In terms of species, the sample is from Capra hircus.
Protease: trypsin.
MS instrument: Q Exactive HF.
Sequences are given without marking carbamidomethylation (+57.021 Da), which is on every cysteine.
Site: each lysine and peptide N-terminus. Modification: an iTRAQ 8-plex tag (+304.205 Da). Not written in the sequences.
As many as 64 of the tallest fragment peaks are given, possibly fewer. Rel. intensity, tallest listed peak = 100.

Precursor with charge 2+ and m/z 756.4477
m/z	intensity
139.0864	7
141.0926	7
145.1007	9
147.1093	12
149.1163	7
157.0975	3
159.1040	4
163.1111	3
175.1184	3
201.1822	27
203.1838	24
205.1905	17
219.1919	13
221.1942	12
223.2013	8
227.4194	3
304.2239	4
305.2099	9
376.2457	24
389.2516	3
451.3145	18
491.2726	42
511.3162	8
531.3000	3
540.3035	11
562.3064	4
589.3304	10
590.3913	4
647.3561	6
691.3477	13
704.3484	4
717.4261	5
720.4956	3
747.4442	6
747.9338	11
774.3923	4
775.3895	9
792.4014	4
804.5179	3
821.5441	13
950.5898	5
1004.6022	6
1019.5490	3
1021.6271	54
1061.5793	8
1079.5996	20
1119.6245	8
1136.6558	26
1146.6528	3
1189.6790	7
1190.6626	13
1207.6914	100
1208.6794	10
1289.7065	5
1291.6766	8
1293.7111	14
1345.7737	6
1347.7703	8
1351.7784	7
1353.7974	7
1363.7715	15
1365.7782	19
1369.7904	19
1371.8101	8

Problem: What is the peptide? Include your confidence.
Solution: ADAETLRK
P(correct): 0.99

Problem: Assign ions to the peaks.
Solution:
451.3145,y1
720.4956,y3
821.5441,y4
950.5898,y5
1021.6271,y6
511.3162,y6(2+)
1136.6558,y7
376.2457,b1
491.2726,b2
562.3064,b3
691.3477,b4
792.4014,b5
1061.5793,b7
531.3000,b7(2+)
590.3913,y2-NH3
804.5179,y4-NH3
1004.6022,y6-NH3
1119.6245,y7-NH3
774.3923,b5-H2O
747.4442,p-H2O(2+)
747.9338,p-NH3(2+)
305.2099,intact tag

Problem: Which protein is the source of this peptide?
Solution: Annexin (A0A8C2R008), residues 21 to 28 (shared; other genes: 5).